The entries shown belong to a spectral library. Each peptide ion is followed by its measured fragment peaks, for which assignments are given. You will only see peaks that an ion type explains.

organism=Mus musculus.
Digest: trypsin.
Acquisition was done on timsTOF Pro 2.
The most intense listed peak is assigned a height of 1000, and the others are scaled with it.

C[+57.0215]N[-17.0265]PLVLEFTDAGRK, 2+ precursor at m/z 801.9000
[
- 310.210 (47) "PLV internal"
- 327.109 (79) "a3"
- 343.202 (47) "y3-17"
- 355.105 (525) "b3"
- 431.270 (91) "y4"
- 440.194 (179) "a4"
- 451.163 (80) "b4-17"
- 468.188 (650) "b4"
- 518.775 (43) "y9(2+)"
- 546.301 (41) "y5"
- 567.258 (421) "b5"
- 647.344 (172) "y6"
- 673.374 (62) "y12(2+)"
- 673.878 (96) "y12(2+)+i"
- 680.342 (98) "b6"
- 793.388 (62) "prec-17(2+)"
- 794.408 (183) "y7"
- 923.456 (496) "y8"
- 1036.541 (1000) "y9"
- 1135.614 (188) "y10"
- 1136.619 (219) "y10+i"
- 1248.705 (42) "y11"
]
Reliability: 0.90

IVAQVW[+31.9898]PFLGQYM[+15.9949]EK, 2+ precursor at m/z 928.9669
[
- 213.159 (90) "b2"
- 284.194 (101) "b3"
- 299.170 (105) "VAQ internal"
- 412.252 (376) "b4"
- 423.194 (121) "y3"
- 511.320 (514) "b5"
- 586.251 (168) "y4"
- 714.321 (95) "y5"
- 729.388 (290) "b6"
- 771.332 (382) "y6"
- 787.385 (109) "y12(2+)"
- 884.412 (237) "y7"
- 1064.539 (110) "y9-64"
- 1128.538 (1000) "y9"
- 1329.579 (107) "y10-17"
- 1330.578 (115) "y10-17+i"
- 1346.611 (270) "y10"
- 1445.661 (182) "y11"
]
Reliability: 0.90